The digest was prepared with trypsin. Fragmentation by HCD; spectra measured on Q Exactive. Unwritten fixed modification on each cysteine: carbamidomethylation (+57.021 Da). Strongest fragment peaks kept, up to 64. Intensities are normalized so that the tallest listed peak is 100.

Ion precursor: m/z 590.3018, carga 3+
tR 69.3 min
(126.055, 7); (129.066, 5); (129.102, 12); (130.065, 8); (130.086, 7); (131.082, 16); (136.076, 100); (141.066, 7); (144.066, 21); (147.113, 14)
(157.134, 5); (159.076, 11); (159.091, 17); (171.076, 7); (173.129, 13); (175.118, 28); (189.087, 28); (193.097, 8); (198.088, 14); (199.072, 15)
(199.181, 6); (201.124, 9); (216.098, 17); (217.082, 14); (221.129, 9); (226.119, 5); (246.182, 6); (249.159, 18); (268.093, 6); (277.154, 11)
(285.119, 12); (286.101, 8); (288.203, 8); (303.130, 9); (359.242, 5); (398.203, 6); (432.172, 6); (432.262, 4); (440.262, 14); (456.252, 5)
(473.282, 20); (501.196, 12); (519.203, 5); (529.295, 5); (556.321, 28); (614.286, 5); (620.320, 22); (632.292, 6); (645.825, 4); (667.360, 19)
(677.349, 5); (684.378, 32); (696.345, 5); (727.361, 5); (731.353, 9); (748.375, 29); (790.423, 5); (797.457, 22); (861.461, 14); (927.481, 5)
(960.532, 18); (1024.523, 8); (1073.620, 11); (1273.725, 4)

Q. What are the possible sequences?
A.
#1 DTSQSILYLQM(ox)NALR: 99%

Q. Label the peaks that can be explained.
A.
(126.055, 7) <?>; (129.066, 5) <?>; (129.102, 12) <?>; (130.065, 8) <?>; (130.086, 7) <?>; (131.082, 16) <?>; (136.076, 100) <immonium Y>; (141.066, 7) <?>; (144.066, 21) <?>; (147.113, 14) <?>
(157.134, 5) <?>; (159.076, 11) <?>; (159.091, 17) <?>; (171.076, 7) <?>; (173.129, 13) <internal SI-CO>; (175.118, 28) <y(1)>; (189.087, 28) <a(2)>; (193.097, 8) <?>; (198.088, 14) <internal SQ-H2O>; (199.072, 15) <b(2)-H2O>
(199.181, 6) <?>; (201.124, 9) <internal SI>; (216.098, 17) <internal SQ>; (217.082, 14) <b(2)>; (221.129, 9) <?>; (226.119, 5) <?>; (246.182, 6) <?>; (249.159, 18) <internal LY-CO>; (268.093, 6) <?>; (277.154, 11) <internal LY>
(285.119, 12) <internal SQS-H2O>; (286.101, 8) <b(3)-H2O>; (288.203, 8) <y(2)>; (303.130, 9) <internal SQS>; (359.242, 5) <y(3)>; (398.203, 6) <?>; (432.172, 6) <b(4)>; (432.262, 4) <?>; (440.262, 14) <?>; (456.252, 5) <y(4)-NH3>
(473.282, 20) <y(4)>; (501.196, 12) <b(5)-H2O>; (519.203, 5) <b(5)>; (529.295, 5) <?>; (556.321, 28) <y(5)-CH4SO>; (614.286, 5) <b(6)-H2O>; (620.320, 22) <y(5)>; (632.292, 6) <b(6)>; (645.825, 4) <?>; (667.360, 19) <?>
(677.349, 5) <?>; (684.378, 32) <y(6)-CH4SO>; (696.345, 5) <?>; (727.361, 5) <b(7)-H2O>; (731.353, 9) <y(6)-NH3>; (748.375, 29) <y(6)>; (790.423, 5) <?>; (797.457, 22) <y(7)-CH4SO>; (861.461, 14) <y(7)>; (927.481, 5) <?>
(960.532, 18) <y(8)-CH4SO>; (1024.523, 8) <y(8)>; (1073.620, 11) <?>; (1273.725, 4) <y(11)-CH4SO>